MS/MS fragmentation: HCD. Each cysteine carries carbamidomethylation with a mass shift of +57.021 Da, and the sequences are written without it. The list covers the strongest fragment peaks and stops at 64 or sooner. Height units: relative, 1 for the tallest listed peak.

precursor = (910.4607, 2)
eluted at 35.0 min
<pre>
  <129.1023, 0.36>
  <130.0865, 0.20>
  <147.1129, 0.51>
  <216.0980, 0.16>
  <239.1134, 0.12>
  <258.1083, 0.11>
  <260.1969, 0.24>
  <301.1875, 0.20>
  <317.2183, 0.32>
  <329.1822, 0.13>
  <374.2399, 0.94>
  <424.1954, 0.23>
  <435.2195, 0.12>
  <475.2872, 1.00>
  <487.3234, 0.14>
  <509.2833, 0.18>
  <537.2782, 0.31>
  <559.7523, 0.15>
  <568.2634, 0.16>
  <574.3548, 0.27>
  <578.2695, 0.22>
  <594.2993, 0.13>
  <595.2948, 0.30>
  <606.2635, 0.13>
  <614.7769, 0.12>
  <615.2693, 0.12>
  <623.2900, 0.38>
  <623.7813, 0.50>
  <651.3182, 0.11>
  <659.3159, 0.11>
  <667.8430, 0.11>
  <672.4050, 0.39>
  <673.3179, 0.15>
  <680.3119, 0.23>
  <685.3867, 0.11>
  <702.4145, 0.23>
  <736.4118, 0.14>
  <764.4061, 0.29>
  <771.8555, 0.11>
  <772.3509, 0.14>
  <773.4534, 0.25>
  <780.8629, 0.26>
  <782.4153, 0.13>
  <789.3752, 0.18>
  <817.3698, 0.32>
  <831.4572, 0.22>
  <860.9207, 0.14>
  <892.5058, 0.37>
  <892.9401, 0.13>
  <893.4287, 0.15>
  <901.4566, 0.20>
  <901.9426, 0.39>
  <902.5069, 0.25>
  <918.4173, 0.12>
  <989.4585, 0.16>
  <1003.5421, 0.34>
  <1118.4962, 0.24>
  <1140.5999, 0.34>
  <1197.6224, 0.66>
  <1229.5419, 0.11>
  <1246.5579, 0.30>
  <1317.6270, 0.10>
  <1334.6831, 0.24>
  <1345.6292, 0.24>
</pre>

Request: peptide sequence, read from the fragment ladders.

Precursor m/z 910.4607 at 2+ works out to 1818.907 Da neutral mass.

Start at 19.018 (water plus a proton) and follow the y series from the C-terminus:
y1 147.1129: +128.0951 = K
y2 260.1969: +113.0840 = L/I
y3 317.2183: +57.0214 = G
y4 374.2399: +57.0216 = G
y5 475.2872: +101.0473 = T
y6 574.3548: +99.0676 = V
y7 702.4145: +128.0597 = Q
y8 831.4572: +129.0427 = E
y10 1003.5421: +172.0849 = perhaps A + T (order unknown)
y11 1140.5999: +137.0578 = H
y12 1197.6224: +57.0225 = G
y13 1334.6831: +137.0607 = H
Delta (MH+ - last y): 485.23 = an unresolved gap

Series: b; read from: N-terminus; start: a proton (1.007):
b? 623.2900: +622.2827 = an unresolved gap
b? 680.3119: +57.0219 = G
b? 817.3698: +137.0579 = H
b? 918.4173: +101.0475 = T
b? 989.4585: +71.0412 = A
b? 1118.4962: +129.0377 = E
b? 1246.5579: +128.0617 = Q
b? 1345.6292: +99.0713 = V

That gives [485.23]HGHTAEQVTGGLK; these steps do not settle the rest. Mass does not tell L from I, so L stands for either.

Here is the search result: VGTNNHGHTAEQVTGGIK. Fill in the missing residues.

Gap 485.23 -> VGTNN (485.223)
Calculated mass 1818.897 Da; observed 1818.907 Da.

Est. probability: 0.99
Peak assignments:
129.1023: a2
130.0865: y1-17
147.1129: y1
216.0980: TN internal
239.1134: HT internal
258.1083: EQ internal
260.1969: y2
317.2183: y3
329.1822: QVT internal
374.2399: y4
475.2872: y5
559.7523: b11(2+)
574.3548: y6
595.2948: a6
606.2635: b6-17
614.7769: b12-18(2+)
615.2693: b12-17(2+)
623.2900: b6
623.7813: b12(2+)
667.8430: y13(2+)
673.3179: b13(2+)
680.3119: b7
685.3867: y7-17
702.4145: y7
771.8555: b16-18(2+)
772.3509: b16-17(2+)
780.8629: b16(2+)
789.3752: a8
817.3698: b8
831.4572: y8
860.9207: y17(2+)
901.4566: parent-18(2+)
901.9426: parent-17(2+)
918.4173: b9
989.4585: b10
1003.5421: y10
1118.4962: b11
1140.5999: y11
1197.6224: y12
1246.5579: b12
1317.6270: a13
1334.6831: y13
1345.6292: b13